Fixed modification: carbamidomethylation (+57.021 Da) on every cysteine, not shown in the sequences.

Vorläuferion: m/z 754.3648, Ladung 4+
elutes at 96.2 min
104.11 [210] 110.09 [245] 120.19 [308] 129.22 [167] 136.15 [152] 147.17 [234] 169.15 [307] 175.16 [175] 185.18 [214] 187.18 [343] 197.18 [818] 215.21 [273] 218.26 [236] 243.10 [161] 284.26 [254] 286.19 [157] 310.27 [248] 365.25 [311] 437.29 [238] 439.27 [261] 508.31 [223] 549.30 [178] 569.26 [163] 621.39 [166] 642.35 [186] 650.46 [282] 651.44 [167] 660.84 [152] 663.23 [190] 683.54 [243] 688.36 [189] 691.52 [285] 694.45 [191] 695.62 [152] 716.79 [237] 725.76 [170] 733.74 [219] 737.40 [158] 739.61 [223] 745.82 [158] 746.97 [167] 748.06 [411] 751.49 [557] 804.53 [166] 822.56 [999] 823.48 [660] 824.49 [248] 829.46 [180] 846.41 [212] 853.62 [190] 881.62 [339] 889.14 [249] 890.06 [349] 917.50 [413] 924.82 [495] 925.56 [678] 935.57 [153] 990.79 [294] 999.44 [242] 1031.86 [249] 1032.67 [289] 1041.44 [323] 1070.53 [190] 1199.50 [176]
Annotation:
y1 +K 147.17
y2 +A 218.26
y3 +F 365.25
y5 +AL 549.30
y6 +T 650.46
y7 +T 751.49
y8 +A 822.56
y9 +I 935.57
b2 +GE 187.18
b4 +LH 437.29
b5 +A 508.31
b6 +I 621.39
b15++ 853.62
b16++ +A 889.14
b17++ +A 924.82
y8-H2O 804.53
b2-H2O 169.15
immonium M 104.11
immonium H 110.09
immonium F 120.19
y8 isotope 823.48
Match: GELHAIDM[Oxidation]DMNHIPDAAMTIATTALFAK, 50% / GELHAIDMDM[Oxidation]NHIPDAAMTIATTALFAK, 40%
Measured neutral mass: 3013.430 Da

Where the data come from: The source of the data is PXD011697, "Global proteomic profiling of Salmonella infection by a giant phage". The material is from Salmonella phage SPN3US. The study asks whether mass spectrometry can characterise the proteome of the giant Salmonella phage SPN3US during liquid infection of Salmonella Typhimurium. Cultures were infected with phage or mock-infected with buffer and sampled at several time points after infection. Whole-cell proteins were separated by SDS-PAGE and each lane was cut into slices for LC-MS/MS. Protein cleavage by trypsin. The spectra were recorded on Orbitrap Fusion Lumos. Low-resolution MS/MS; allow 0.5 m/z on fragment masses.